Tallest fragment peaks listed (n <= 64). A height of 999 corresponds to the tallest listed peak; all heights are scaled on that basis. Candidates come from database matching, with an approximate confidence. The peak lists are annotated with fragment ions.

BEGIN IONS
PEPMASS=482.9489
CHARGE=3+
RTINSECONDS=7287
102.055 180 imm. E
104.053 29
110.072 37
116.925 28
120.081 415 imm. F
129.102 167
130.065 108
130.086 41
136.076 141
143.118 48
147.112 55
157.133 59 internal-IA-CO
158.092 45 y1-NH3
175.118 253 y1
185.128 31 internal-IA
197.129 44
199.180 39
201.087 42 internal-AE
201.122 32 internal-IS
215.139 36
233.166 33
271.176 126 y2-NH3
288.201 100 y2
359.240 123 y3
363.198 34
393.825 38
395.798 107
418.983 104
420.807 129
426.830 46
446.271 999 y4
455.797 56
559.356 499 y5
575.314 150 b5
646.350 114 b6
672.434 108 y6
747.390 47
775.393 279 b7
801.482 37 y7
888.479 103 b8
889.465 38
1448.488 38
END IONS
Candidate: KFEGIAEIISAIR
Assignment confidence: confident
Runners-up: none
PTMs: none; Elemental formula: C66H111N17O19; Precursor error: +0.5 ppm; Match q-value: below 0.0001; Measured neutral mass: 1445.825 Da; Order not shown by the fragments: K1-I5

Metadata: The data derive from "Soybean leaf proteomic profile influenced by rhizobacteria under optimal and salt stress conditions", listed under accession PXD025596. Organism: Glycine max. Sample details: material: leaf; setting: growth chamber, vermiculite; time: 28 days after planting. Peptides were produced with trypsin as the protease. For these measurements the instrument was Q Exactive HF.